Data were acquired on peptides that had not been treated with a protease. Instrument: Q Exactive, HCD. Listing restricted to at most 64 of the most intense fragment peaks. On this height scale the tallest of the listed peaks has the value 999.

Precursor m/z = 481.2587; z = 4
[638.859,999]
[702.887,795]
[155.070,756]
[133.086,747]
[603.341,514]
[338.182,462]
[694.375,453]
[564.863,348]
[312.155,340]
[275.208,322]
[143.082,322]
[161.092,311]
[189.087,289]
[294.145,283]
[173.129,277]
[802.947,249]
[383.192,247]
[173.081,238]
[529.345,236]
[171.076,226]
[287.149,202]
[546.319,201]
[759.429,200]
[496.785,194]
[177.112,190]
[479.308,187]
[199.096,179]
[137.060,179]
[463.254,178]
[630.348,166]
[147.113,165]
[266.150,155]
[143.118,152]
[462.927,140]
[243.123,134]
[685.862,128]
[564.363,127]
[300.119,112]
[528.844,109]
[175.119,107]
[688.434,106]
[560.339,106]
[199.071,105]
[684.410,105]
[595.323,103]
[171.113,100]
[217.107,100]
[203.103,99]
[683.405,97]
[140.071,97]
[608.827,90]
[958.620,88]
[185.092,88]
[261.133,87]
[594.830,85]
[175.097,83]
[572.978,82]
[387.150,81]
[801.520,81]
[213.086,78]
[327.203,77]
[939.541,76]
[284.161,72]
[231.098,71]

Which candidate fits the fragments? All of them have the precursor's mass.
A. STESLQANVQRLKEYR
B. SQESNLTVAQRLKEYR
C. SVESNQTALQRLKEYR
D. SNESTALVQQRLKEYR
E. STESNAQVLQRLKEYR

A

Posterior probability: 99%
Matched peaks: 175.119: y1; 338.182: y2; 595.323: y4; 496.785: y7^2+; 546.319: y8^2+; 603.341: y9^2+; 638.859: y10^2+; 702.887: y11^2+; 759.429: y12^2+; 802.947: y13^2+; 189.087: b2; 594.830: y9-NH3^2+; 630.348: y10-NH3^2+; 694.375: y11-NH3^2+; 171.076: b2-H2O; 300.119: b3-H2O; 387.150: b4-H2O; 161.092: a2; 203.103: internal TE-CO; 213.086: internal TE-H2O; 231.098: internal TE